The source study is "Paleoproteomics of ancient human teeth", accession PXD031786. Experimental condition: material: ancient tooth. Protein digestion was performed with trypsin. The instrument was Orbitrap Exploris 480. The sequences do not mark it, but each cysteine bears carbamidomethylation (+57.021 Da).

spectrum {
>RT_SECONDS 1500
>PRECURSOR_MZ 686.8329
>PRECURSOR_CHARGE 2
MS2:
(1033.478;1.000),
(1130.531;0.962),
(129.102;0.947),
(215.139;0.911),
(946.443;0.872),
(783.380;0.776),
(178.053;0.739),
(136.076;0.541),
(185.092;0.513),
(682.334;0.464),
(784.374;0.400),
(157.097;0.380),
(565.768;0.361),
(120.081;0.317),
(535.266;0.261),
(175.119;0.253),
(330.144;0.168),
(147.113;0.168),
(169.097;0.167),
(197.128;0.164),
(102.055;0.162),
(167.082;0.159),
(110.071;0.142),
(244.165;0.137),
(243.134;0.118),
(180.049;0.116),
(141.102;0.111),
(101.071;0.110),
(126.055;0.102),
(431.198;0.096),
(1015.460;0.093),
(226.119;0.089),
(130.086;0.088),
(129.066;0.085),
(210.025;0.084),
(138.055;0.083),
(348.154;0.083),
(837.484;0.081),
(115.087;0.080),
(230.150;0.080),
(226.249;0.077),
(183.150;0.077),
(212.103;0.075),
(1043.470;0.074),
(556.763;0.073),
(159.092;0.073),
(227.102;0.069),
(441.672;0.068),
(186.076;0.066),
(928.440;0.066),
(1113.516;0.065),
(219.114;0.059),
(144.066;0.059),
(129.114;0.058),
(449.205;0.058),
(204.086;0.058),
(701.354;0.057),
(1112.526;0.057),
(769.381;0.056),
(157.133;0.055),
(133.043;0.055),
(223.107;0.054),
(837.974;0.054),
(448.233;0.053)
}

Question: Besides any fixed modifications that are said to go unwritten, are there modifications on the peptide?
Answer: Negative.

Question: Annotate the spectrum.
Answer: y1+ at 175.119, y3+ at 448.233, y4+ at 535.266, y5+ at 682.334, y6+ at 783.380, y7+ at 946.443, y8+ at 1033.478, y9+ at 1130.531, y9++ at 565.768, b2+ at 243.134, y7-H2O+ at 928.440, y8-H2O+ at 1015.460, y9-H2O+ at 1112.526, y9-H2O++ at 556.763, a1+ at 102.055, a2+ at 215.139, int. PS-CO at 157.097, int. PS-H2O at 167.082, int. PS at 185.092, int. PSY-H2O at 330.144, int. PSY at 348.154, int. PSYT at 449.205, imm. F at 120.081, imm. R at 129.114, imm. C(cam) at 133.043, imm. Y at 136.076

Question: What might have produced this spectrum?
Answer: EIPSYTFSCIR (99%)

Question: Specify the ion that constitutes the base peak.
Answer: The ion y8+ accounts for m/z 1033.478: the last 8 residues (SYTFSCIR), charge 1+.

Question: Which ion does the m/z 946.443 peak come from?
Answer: It is y7+ at m/z 946.443: the last 7 residues (YTFSCIR), charge 1+.

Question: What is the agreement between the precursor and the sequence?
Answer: Computed m/z 686.8319, giving +1.4 ppm error.